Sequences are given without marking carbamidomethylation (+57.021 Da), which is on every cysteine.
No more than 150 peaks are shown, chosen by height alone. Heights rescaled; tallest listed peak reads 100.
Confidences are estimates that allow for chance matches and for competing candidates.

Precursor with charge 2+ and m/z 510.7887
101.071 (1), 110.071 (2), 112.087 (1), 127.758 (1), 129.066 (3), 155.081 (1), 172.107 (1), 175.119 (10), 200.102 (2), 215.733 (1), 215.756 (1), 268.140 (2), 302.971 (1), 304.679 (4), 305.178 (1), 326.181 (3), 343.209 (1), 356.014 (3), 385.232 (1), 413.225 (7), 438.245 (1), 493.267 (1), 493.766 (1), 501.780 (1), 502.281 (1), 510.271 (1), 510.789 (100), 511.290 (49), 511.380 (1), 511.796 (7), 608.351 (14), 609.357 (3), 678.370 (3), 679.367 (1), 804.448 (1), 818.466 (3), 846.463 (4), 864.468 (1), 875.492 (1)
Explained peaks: a2 at 101.071, imm. R-NH3 at 112.087, b2 at 129.066, a3 at 172.107, y1 at 175.119, b3 at 200.102, y6++ at 304.679, y6++ isotope at 305.178, y3-NH3 at 326.181, y3 at 343.209, a5 at 385.232, b5 at 413.225, y9-NH3++ at 438.245, parent-H2O++ at 501.780, parent-NH3++ at 502.281, parent++ at 510.789, parent++ isotope at 511.290, parent++ 2nd isotope at 511.796, y6 at 608.351, y6 isotope at 609.357, b8 at 678.370, b8 isotope at 679.367, y8-NH3 at 804.448, a10 at 818.466, b10 at 846.463, y9-NH3 at 875.492
Putative peptide: GAAGRPPAPAR (prob. 99%)
Calculated monoisotopic mass: 1019.5625 Da
Mass error: +0.4 ppm
Explained intensity: 93%
Cleavages seen: 5 of 10
Source protein: Squalene/phytoene dehydrogenase (FRAAL1430, Q0RQT5)
Observed mass: 1019.563 Da

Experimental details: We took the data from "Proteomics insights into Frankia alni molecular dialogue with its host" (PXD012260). Organism: Frankia alni ACN14a. Sample details: strain: ACN14a. Proteolysis: trypsin. The peptides were measured on Q Exactive.